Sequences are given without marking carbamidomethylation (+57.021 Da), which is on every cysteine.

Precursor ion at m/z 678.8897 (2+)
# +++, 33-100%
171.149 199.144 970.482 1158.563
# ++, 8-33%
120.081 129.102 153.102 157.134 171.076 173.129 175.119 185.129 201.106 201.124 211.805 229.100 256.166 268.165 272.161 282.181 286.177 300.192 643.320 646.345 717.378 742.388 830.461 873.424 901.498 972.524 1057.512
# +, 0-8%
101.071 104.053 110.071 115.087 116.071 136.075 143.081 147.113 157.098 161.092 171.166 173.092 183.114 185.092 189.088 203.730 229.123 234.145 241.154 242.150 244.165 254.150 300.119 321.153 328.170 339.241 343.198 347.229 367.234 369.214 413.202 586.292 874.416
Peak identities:
y(6): 646.35
b(3)-18: 268.17
y(7): 717.38
b(2): 185.13
a(2): 157.13
b(3): 286.18
y(1)-18: 129.10
y(9): 901.50
y(8): 830.46
y(3): 347.23
b(4)-18: 367.23
y(2): 234.15
y(1): 147.11
Top hit: LATVAALAPSDLSK
Reliability: 99%
Modified residues: none
Formula: C60H105N15O20
Explained intensity: 18%
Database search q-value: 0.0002
Protein match: CYTH domain-containing protein (H16_A3323, Q0K6H9)
Location: 180-193
Taxon: Cupriavidus necator

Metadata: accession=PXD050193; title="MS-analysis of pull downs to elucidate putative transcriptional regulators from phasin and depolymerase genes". The biological source of the sample is Cupriavidus necator H16. Biotinylated promoter DNA on streptavidin magnetic beads pulled down proteins from French-press lysates. Eluates were separated by SDS-PAGE, then in-gel reduced, alkylated and trypsin-digested, and desalted on C18 StageTips. Analysis used a 50 cm C18 nanoLC column on a Q Exactive HF, DDA top10 HCD. Sample conditions: strain: Re2058/pCB113 (derived from H16); material: promoter pull-down eluate from crude protein extract; medium: mineral salts medium with canola oil and urea; treatment: promoter DNA pull-down. Cleavage enzyme: trypsin. Note that the instrument was Q Exactive HF. Processing: isotope clusters collapsed and converted to charge 1; other peaks left as measured.